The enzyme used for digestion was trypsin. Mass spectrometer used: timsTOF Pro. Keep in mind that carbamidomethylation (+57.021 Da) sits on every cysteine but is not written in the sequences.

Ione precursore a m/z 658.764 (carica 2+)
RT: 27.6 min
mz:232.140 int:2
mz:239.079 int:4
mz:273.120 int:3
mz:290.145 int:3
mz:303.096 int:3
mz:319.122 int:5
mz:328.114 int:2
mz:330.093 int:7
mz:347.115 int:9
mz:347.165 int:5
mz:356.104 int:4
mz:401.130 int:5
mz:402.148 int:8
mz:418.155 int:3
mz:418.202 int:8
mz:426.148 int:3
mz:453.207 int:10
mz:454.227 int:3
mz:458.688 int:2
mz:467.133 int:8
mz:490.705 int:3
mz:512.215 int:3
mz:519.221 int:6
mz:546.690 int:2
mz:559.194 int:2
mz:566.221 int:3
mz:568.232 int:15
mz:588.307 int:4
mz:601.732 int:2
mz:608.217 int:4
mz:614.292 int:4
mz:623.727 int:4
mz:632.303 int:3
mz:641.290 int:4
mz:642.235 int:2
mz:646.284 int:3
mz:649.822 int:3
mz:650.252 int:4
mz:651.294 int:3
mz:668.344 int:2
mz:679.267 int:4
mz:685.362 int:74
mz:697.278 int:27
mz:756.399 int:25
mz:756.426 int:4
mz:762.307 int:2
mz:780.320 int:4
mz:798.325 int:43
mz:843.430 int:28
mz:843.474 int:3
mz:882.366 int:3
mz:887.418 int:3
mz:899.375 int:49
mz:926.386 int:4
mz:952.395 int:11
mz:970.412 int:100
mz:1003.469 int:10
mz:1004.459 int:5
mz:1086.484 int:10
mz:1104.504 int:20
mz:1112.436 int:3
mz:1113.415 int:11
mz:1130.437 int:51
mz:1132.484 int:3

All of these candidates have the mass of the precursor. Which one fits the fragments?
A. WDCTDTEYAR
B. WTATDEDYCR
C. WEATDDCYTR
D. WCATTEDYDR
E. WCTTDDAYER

D, that is, WCATTEDYDR. Count the b and y ions that match: 1 for A, 1 for B, 1 for C, 10 for D and 3 for E.

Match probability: 99%
Assignments:
ion	m/z
y2-17	273.120
y2	290.145
a2	319.122
b2	347.115
b3	418.155
y3	453.207
y4	568.232
precursor-17(2+)	650.252
y5-18	679.267
y5	697.278
y6-18	780.320
y6	798.325
y7	899.375
y8-18	952.395
y8	970.412
y9-18	1112.436
y9-17	1113.415
y9	1130.437